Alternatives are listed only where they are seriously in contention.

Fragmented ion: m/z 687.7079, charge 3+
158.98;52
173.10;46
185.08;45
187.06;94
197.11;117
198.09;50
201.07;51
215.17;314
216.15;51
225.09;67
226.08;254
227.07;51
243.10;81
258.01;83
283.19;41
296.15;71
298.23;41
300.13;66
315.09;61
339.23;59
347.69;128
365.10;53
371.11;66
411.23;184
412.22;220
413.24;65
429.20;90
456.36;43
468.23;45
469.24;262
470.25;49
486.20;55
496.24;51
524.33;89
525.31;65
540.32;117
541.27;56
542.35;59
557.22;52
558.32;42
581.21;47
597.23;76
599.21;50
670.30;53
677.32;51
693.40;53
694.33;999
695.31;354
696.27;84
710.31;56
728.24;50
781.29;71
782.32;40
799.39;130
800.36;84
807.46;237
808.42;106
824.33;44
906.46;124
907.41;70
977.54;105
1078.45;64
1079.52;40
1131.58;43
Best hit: EIADLGEALATAVIPQWQK(+8) [0.99]
Calculated monoisotopic mass: 2060.1034 Da | Cleavages seen: 13 of 18 | Protein match: Alanine--tRNA ligase, cytoplasmic (AARS1, P49588) | Protein positions: 794-812 | Species: Homo sapiens | Neutral mass: 2060.102 Da
Peak identities:
158.98;52 [imm. W]
173.10;46 [?]
185.08;45 [?]
187.06;94 [?]
197.11;117 [?]
198.09;50 [?]
201.07;51 [?]
215.17;314 [a2]
216.15;51 [?]
225.09;67 [b2-H2O]
226.08;254 [b2-NH3 or y3-H2O(2+)]
227.07;51 [?]
243.10;81 [b2]
258.01;83 [?]
283.19;41 [y2]
296.15;71 [b3-H2O]
298.23;41 [?]
300.13;66 [?]
315.09;61 [?]
339.23;59 [?]
347.69;128 [y5(2+)]
365.10;53 [?]
371.11;66 [?]
411.23;184 [b4-H2O]
412.22;220 [?]
413.24;65 [?]
429.20;90 [b4]
456.36;43 [?]
468.23;45 [?]
469.24;262 [y3]
470.25;49 [y3 13C]
486.20;55 [?]
496.24;51 [?]
524.33;89 [b5-H2O]
525.31;65 [?]
540.32;117 [?]
541.27;56 [?]
542.35;59 [b5]
557.22;52 [?]
558.32;42 [?]
581.21;47 [?]
597.23;76 [y4]
599.21;50 [b6]
670.30;53 [?]
677.32;51 [y5-NH3]
693.40;53 [?]
694.33;999 [y5]
695.31;354 [y5 13C]
696.27;84 [?]
710.31;56 [b7-H2O]
728.24;50 [b7]
781.29;71 [?]
782.32;40 [?]
799.39;130 [b8]
800.36;84 [b8 13C]
807.46;237 [y6]
808.42;106 [y6 13C]
824.33;44 [?]
906.46;124 [y7]
907.41;70 [y7 13C]
977.54;105 [y8]
1078.45;64 [?]
1079.52;40 [?]
1131.58;43 [y10-H2O]

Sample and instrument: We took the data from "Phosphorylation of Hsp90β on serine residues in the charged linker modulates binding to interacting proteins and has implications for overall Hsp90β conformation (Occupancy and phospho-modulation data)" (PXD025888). The sample under study is from Homo sapiens. Acquisition was done on Orbitrap Fusion. Fragment tolerance: 0.5 m/z.